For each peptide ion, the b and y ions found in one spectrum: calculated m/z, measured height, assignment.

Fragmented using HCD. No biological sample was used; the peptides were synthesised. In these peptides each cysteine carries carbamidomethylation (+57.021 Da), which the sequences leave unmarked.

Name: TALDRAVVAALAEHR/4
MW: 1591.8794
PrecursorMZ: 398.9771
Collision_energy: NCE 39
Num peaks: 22
156.593 8 y2^2+
173.092 31 b2
175.119 77 y1
256.632 10 y4^2+
286.176 1 b3
312.178 100 y2
313.174 20 y5^2+
314.674 2 b6^2+
348.693 3 y6^2+
364.208 2 b7^2+
441.220 26 y3
512.258 68 y4
557.304 3 b5
625.342 23 y5
628.341 4 b6
696.379 15 y6
727.410 7 b7
767.416 11 y7
826.478 4 b8
866.484 1 y8
897.515 3 b9
968.552 2 b10

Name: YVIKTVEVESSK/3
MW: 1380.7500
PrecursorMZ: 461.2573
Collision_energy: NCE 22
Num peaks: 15
263.139 21 b2
275.148 4 y5^2+
321.177 5 y3
417.242 4 b7^2+
450.219 10 y4
503.774 10 y9^2+
549.288 11 y5
560.316 100 y10^2+
605.366 1 b5
609.851 25 y11^2+
678.330 6 y6
704.434 1 b6
777.399 2 y7
833.477 5 b7
878.447 10 y8

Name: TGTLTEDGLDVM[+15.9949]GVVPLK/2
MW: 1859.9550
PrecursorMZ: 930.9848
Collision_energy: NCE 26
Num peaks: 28
147.113 10 y1
159.076 3 b2
260.124 25 b3
260.197 3 y2
357.250 100 y3
373.208 8 b4
456.318 30 y4
474.256 8 b5
603.298 5 b6
612.408 10 y6
718.325 8 b7
744.884 2 y14^2+
759.443 11 y7
801.426 3 y15^2+
858.512 12 y8
888.431 5 b9
973.539 24 y9
1003.458 7 b10
1086.623 7 y10
1102.526 3 b11
1143.644 23 y11
1249.562 2 b12
1258.671 29 y12
1387.714 29 y13
1405.651 6 b14
1488.761 29 y14
1504.720 9 b15
1601.845 2 y15

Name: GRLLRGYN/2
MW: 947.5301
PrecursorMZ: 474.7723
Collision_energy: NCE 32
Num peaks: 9
133.061 64 y1
214.130 51 b2
298.703 57 b5^2+
327.214 44 b3
408.746 52 b7^2+
440.298 33 b4
509.247 27 y4
622.331 51 y5
735.415 100 y6

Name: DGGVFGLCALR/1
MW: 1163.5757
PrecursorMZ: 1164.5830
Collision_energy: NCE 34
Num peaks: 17
175.119 34 y1
230.077 5 b3
288.203 3 y2
329.146 8 b4
359.240 5 y3
476.214 2 b5
519.271 3 y4
533.235 10 b6
632.355 2 y5
646.320 6 b7
689.376 4 y6
806.350 3 b8
836.445 3 y7
877.387 3 b9
990.471 2 b10
992.535 1 y9
1049.556 100 y10

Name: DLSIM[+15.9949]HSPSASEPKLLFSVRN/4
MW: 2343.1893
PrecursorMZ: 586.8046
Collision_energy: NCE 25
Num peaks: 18
133.061 2 y1
229.118 15 b2
316.150 4 b3
475.262 2 y4
515.619 4 y14^3+
537.327 7 y9^2+
590.316 1 y16^3+
622.331 4 y5
639.328 11 y17^3+
645.364 5 y11^2+
677.023 11 y18^3+
680.883 2 y12^2+
706.033 100 y19^3+
724.399 2 y13^2+
735.415 2 y6
772.925 6 y14^2+
816.441 1 y15^2+
884.971 2 y16^2+

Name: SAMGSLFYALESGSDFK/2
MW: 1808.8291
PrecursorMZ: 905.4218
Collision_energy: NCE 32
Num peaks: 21
147.113 8 y1
159.076 18 b2
290.117 8 b3
294.181 27 y2
347.138 15 b4
409.208 9 y3
434.170 14 b5
477.232 2 y9^2+
496.240 12 y4
547.254 9 b6
553.262 25 y5
640.294 68 y6
694.323 7 b7
769.336 58 y7
882.420 65 y8
953.457 82 y9
1116.521 100 y10
1263.589 85 y11
1376.673 19 y12
1463.705 10 y13
1520.727 14 y14

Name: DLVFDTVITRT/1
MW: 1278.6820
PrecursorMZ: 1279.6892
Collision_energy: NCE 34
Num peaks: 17
229.118 22 b2
276.167 6 y2
328.187 29 b3
377.214 7 y3
475.255 8 b4
490.298 5 y4
589.367 23 y5
590.282 5 b5
690.414 100 y6
691.330 18 b6
790.398 6 b7
805.441 5 y7
903.482 2 b8
952.510 2 y8
1051.578 2 y9
1160.631 10 b10
1164.662 39 y10

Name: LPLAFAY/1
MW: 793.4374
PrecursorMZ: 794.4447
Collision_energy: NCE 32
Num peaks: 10
182.081 6 y1
211.144 90 b2
253.118 18 y2
324.228 53 b3
395.265 100 b4
400.187 5 y3
471.224 3 y4
542.334 33 b5
613.371 29 b6
681.361 19 y6

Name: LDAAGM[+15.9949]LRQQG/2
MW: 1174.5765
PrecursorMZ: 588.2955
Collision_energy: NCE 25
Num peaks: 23
204.098 11 y2
229.118 71 b2
300.155 65 b3
332.156 7 y3
371.193 33 b4
403.203 6 y7^2+
428.214 8 b5
438.721 13 y8^2+
474.240 57 y9^2+
486.750 11 b9^2+
488.258 29 y4
531.753 13 y10^2+
550.779 42 b10^2+
575.249 11 b6
601.342 30 y5
688.333 5 b7
748.377 14 y6
805.398 100 y7
844.435 16 b8
876.436 42 y8
947.473 34 y9
972.493 16 b9
1062.500 21 y10

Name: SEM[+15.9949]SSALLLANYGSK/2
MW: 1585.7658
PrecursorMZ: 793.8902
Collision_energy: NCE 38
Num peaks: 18
147.113 20 y1
217.082 52 b2
234.145 35 y2
291.166 81 y3
364.117 38 b3
451.149 7 b4
454.230 100 y4
568.273 76 y5
609.218 4 b6
639.310 91 y6
722.303 3 b7
752.394 64 y7
865.478 44 y8
948.471 1 b9
978.562 21 y9
1049.599 13 y10
1136.631 10 y11
1223.663 8 y12

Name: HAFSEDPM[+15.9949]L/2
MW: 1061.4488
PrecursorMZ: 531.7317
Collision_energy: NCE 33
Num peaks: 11
132.102 11 y1
209.103 34 b2
279.137 9 y2
356.172 7 b3
376.190 23 y3
392.667 7 b7^2+
443.204 3 b4
572.246 8 b5
687.273 100 b6
784.326 5 b7
931.361 7 b8

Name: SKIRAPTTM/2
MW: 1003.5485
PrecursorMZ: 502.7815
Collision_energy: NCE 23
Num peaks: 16
150.058 33 y1
216.134 36 b2
251.106 43 y2
329.218 8 b3
377.732 13 b7^2+
428.256 100 b8^2+
449.206 12 y4
459.265 9 y8^2+
485.319 7 b4
520.244 9 y5
556.357 17 b5
653.409 3 b6
676.345 21 y6
754.457 39 b7
789.429 96 y7
855.505 30 b8